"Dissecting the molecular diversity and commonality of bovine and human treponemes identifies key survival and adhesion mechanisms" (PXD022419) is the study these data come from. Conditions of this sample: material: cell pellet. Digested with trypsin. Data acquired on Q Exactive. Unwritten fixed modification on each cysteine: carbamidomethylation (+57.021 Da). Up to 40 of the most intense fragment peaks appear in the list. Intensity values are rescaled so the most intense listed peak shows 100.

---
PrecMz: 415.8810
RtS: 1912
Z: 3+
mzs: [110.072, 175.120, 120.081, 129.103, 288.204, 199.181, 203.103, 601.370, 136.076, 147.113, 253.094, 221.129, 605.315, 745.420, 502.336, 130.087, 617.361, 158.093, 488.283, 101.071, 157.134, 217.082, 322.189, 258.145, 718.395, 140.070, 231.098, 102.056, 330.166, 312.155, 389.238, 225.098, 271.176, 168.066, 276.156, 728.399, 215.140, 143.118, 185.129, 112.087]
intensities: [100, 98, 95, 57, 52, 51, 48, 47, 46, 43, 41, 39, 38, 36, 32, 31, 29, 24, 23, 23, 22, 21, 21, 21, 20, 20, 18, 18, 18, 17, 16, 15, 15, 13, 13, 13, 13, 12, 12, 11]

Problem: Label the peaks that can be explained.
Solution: 175.120 y1 | 288.204 y2 | 502.336 y4 | 617.361 y5 | 745.420 y6 | 158.093 y1-NH3 | 271.176 y2-NH3 | 728.399 y6-NH3 | 221.129 a2 | 215.140 int TL | 217.082 int DT | 225.098 int DH-CO | 253.094 int DH | 312.155 int DTL-H2O | 330.166 int DTL | 101.071 imm. Q | 110.072 imm. H | 112.087 imm. R-NH3 | 120.081 imm. F

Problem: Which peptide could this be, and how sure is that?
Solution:
- TFDHQDTLIR, 99%

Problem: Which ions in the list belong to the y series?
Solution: y1, y2, y4, y5 and y6.

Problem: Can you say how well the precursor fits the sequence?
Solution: +5.0 ppm, based on a calculated m/z of 415.8789.

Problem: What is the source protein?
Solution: diguanylate cyclase (HMPREF9195_00689, A0AA87TFB2, Treponema medium), residues 229 to 238.

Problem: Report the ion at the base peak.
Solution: m/z 110.072 is assigned as imm. H, that is, the immonium ion of histidine.